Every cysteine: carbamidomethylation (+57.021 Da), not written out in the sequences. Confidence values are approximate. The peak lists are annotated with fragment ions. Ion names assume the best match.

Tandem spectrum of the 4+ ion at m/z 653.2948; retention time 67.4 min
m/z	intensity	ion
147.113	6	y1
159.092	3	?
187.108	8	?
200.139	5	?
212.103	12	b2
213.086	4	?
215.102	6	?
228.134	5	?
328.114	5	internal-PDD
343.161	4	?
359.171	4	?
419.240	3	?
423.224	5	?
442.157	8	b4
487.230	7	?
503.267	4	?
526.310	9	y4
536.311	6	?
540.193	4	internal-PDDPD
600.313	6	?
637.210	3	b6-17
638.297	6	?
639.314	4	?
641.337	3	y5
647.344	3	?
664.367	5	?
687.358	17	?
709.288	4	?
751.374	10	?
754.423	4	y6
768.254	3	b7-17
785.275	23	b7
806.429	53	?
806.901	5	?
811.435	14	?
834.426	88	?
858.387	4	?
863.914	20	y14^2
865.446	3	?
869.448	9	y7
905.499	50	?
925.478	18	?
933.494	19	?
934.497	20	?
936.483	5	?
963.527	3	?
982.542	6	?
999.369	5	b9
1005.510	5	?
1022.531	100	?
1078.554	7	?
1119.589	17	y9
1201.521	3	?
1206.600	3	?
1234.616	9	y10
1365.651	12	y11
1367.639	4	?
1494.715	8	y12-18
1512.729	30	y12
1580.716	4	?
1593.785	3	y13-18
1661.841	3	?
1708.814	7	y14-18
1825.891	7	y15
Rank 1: NPDDPDMVDVFMDHLDIDHNKK
Probability correct: 0.99
Not ruled out: none in contention
Theoretical neutral mass: 2609.1526 Da
Mass error: -1.0 ppm
Cleavages seen: 14 of 21
From protein: Filaggrin (FLG, P20930)
Organism: Homo sapiens
Observed mass: 2609.150 Da
Stretches of unproven order: N1-P2, P5-M7, H14-L15, H19-K21

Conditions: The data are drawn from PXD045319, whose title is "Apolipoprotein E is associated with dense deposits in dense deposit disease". Sample origin: Homo sapiens. The proteins were cleaved with trypsin.